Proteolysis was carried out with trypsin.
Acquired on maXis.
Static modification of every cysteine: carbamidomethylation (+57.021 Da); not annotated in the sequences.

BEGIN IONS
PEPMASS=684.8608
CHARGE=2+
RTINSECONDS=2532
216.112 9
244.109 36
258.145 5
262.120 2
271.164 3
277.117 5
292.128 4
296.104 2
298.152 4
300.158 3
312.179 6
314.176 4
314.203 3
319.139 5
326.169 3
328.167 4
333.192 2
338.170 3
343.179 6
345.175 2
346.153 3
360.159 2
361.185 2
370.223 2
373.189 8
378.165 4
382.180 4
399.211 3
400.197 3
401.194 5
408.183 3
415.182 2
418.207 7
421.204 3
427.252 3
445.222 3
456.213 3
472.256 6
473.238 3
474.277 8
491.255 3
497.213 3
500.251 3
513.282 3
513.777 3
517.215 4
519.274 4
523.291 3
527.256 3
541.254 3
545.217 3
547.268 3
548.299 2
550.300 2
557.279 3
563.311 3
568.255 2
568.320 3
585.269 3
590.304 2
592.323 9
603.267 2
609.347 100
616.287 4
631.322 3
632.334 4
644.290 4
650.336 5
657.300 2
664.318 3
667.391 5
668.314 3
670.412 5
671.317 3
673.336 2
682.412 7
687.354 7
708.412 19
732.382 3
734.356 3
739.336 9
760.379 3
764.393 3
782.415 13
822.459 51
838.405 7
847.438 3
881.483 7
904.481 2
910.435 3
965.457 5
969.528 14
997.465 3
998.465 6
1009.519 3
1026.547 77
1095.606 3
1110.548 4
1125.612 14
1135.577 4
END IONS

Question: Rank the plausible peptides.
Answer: {"GWVGFNVPISHR": 0.99}

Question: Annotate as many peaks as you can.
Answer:
mz,ion
216.112,a2
244.109,b2
262.120,int(FN)
312.179,y2
319.139,int(GFN)
343.179,b3
361.185,int(FNV)
399.211,y3
400.197,b4
418.207,int(VGFN)
513.777,y9 2+
519.274,a5
547.268,b5
563.311,y10 2+
592.323,y5-NH3
609.347,y5
644.290,b6-NH3
708.412,y6
732.382,a7
760.379,b7
822.459,y7
969.528,y8
1009.519,y9-NH3
1026.547,y9
1125.612,y10